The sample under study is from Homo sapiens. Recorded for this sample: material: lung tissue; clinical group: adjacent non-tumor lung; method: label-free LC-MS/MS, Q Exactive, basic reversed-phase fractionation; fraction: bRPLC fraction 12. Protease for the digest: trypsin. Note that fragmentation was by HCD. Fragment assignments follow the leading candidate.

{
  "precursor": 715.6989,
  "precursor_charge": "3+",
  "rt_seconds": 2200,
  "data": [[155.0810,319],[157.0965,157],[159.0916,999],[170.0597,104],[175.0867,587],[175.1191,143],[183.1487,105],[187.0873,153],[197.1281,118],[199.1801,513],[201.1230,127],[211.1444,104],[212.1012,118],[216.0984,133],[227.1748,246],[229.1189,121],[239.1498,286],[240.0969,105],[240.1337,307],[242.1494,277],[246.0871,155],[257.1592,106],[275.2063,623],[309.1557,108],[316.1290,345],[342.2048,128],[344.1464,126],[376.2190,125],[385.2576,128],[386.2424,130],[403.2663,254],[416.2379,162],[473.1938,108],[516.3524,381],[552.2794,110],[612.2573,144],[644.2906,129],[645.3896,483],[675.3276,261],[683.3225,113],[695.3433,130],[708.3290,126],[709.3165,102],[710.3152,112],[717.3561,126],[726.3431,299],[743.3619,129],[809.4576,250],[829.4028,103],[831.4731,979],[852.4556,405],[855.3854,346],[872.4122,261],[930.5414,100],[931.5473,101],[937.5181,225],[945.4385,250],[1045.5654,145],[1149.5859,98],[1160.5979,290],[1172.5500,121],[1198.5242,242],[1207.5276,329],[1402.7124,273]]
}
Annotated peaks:
ion	m/z
GV internal	157.0965
Imm-W	159.0916
VE-CO internal	201.1230
NT internal	216.0984
VE internal	229.1189
LQ internal	242.1494
QK internal	257.1592
y2	275.2063
WE internal	316.1290
LDD internal	344.1464
y3-H2O	385.2576
y3-NH3	386.2424
y3	403.2663
y6++	416.2379
y4	516.3524
b6	644.2906
y5	645.3896
b7-NH3	726.3431
b7	743.3619
y6	831.4731
b8-NH3	855.3854
b8	872.4122
y7	930.5414
y7 M+1	931.5473
y8	1045.5654
y9	1160.5979
b11-NH3	1198.5242
y11	1402.7124
Best hit: [Carbamyl]-KAENTGVELDDVWELQKK
Assignment confidence: near certain, 99%
Other contenders: none
Formula: C93H149N25O33
Source protein: Spectrin alpha chain, erythrocytic 1 (SPTA1, P02549)
Position in protein: 1102-1119
Protein's organism: Homo sapiens
Order taken from the database: K1-G6